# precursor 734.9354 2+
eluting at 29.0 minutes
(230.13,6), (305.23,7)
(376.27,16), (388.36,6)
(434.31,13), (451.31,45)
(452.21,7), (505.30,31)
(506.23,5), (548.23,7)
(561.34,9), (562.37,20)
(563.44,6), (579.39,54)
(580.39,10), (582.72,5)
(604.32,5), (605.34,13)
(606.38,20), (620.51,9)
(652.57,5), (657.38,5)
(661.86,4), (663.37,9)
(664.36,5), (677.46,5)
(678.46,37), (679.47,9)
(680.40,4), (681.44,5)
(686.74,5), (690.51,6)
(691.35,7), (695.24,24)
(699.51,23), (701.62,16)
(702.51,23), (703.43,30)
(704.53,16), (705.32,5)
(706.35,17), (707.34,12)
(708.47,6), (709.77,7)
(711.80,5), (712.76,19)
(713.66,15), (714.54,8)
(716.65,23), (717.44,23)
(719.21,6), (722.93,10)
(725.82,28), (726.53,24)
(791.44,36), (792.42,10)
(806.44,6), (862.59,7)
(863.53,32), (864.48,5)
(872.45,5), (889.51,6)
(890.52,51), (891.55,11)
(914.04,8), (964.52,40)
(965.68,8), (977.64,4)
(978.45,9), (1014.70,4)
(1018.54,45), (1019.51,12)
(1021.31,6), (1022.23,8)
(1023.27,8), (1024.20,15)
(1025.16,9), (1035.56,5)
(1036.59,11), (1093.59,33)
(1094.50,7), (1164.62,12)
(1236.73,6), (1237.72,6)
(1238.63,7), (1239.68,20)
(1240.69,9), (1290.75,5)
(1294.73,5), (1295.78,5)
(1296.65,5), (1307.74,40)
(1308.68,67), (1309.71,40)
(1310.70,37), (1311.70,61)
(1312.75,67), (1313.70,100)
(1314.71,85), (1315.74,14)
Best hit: (tmtpro)-QATGEVAGK(tmtpro) (95%)
Mods: a TMTpro tag on the N-terminus and a TMTpro tag on K9
Monoisotopic mass: 1467.8542 Da
Mass error: +1.4 ppm
Cleavages seen: 5 of 8
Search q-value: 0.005
Protein: FERM and PDZ domain-containing protein 3 (FRMPD3, Q5JV73)
Location: 1076-1084
Taxon: Homo sapiens
Stretches of unproven order: A2-T3, G4-E5, A7-G8
What each peak is: 451.31: y(1)+ | 579.39: y(3)+ | 678.46: y(4)+ | 1036.59: y(8)+ | 605.34: b(3)+ | 791.44: b(5)+ | 890.52: b(6)+ | 1018.54: b(8)+ | 434.31: y(1)-NH3+ | 561.34: y(3)-H2O+ | 562.37: y(3)-NH3+ | 872.45: b(6)-H2O+ | 862.59: a(6)+ | 725.82: parent-H2O++ | 452.21: y(1)+ iso1 | 563.44: y(3)-NH3+ iso1 | 580.39: y(3)+ iso1 | 679.47: y(4)+ iso1 | 792.42: b(5)+ iso1 | 891.55: b(6)+ iso1 | 1019.51: b(8)+ iso1

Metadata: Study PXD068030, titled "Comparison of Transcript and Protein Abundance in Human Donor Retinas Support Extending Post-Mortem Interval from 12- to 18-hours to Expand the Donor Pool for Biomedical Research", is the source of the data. In terms of species, the sample is from Homo sapiens. Experimental condition: material: retina (macular punch inferior to fovea); mixed in multiplex: post-mortem interval 12 h and 18 h, 7 donors; fraction: high pH fraction 21% acetonitrile. The proteins were cleaved with trypsin. How were the spectra acquired? On Orbitrap Eclipse, using CID. Expect fragment mass errors of up to 0.5 m/z.